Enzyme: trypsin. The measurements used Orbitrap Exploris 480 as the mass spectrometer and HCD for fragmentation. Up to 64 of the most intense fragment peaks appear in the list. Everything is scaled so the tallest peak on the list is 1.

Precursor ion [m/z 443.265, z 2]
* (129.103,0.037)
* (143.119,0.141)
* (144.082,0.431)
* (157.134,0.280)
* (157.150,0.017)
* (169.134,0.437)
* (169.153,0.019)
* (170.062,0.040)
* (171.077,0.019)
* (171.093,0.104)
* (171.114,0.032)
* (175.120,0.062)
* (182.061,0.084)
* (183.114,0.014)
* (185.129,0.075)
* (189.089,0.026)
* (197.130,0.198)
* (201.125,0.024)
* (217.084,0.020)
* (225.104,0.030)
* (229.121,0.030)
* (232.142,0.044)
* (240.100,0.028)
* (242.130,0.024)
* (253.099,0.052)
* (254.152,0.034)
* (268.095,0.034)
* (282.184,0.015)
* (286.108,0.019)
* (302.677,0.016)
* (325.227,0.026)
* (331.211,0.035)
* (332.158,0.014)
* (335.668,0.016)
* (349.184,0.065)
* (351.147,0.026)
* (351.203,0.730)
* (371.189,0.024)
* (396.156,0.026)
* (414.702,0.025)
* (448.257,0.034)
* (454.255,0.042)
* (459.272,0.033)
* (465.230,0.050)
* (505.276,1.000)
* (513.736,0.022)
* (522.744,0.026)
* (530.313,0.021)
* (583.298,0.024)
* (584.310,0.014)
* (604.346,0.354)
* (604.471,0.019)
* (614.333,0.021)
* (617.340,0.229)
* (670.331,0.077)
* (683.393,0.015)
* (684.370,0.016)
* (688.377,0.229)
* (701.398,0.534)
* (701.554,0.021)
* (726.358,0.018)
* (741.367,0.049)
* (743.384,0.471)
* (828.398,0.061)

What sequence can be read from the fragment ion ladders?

The precursor at m/z 443.265, charge 2+, has a neutral mass of 884.515 Da.

y-ion series, C-terminus onward, starting at 19.018 (water plus a proton):
y1 175.120: +156.102 = R
y3 349.184: +174.064 = a gap that could be A + C, or S + S
y4 448.257: +99.073 = V
y5 505.276: +57.019 = G
y6 604.346: +99.070 = V
y7 701.398: +97.052 = P
Taking the last y ion from MH+ leaves 184.12 = a gap that could be A + L/I

The b ions, taken from the N-terminus, build up from a proton (1.007):
b2 185.129: +184.122 = a gap that could be A + L/I
b3 282.184: +97.055 = P

Result: {184.122}PVGV{174.064}R, incomplete where a mass is shown.

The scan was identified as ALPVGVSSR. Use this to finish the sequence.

The gap of 184.122 is AL, calculated 184.121.
The gap of 174.064 is SS, calculated 174.064.
Total: 884.508 Da calculated, 884.515 Da from the precursor.

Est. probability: 99%
Ion assignments:
157.134 → a2
169.134 → internal-PV-CO
175.120 → y1
185.129 → b2
197.130 → internal-PV
254.152 → internal-PVG
282.184 → b3
302.677 → y6²⁺
332.158 → y3-NH3
349.184 → y3
351.203 → y7²⁺
448.257 → y4
505.276 → y5
604.346 → y6
683.393 → y7-H2O
684.370 → y7-NH3
701.398 → y7
Looks chimeric with: GLLDTSASEHAAR, charge 3, m/z 443.23; its peaks: b2 171.114, y4 454.255, y5 583.298, y6 670.331, y7 741.367, y8 828.398